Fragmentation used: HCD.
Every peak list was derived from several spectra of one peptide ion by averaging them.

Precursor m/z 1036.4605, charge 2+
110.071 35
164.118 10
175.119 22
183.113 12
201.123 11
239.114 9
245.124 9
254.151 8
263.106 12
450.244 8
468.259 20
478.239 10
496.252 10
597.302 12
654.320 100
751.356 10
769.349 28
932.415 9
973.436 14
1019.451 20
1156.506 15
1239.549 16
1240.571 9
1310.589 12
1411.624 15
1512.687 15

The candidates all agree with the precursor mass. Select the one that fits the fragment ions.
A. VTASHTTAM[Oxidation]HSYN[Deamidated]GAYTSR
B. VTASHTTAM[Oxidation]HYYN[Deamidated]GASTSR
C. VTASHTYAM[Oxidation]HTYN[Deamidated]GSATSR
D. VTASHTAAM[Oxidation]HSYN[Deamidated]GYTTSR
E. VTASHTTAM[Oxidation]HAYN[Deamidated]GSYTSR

Answer: A
Count of matched b and y ions: 9 for A, 7 for B, 4 for C, 4 for D and 6 for E.

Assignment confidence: 99%
Annotation: 110.071 = imm H; 175.119 = y1; 183.113 = b2-H2O; 201.123 = b2; 239.114 = HT internal; 245.124 = y2-NH3; 254.151 = b3-H2O; 468.259 = a5; 478.239 = b5-H2O; 496.252 = b5; 597.302 = b6; 654.320 = y6; 769.349 = y7; 932.415 = y8; 1019.451 = y9; 1156.506 = y10; 1239.549 = y11-CH4SO; 1240.571 = y11-CH4SO 13C; 1310.589 = y12-CH4SO; 1411.624 = y13-CH4SO; 1512.687 = y14-CH4SO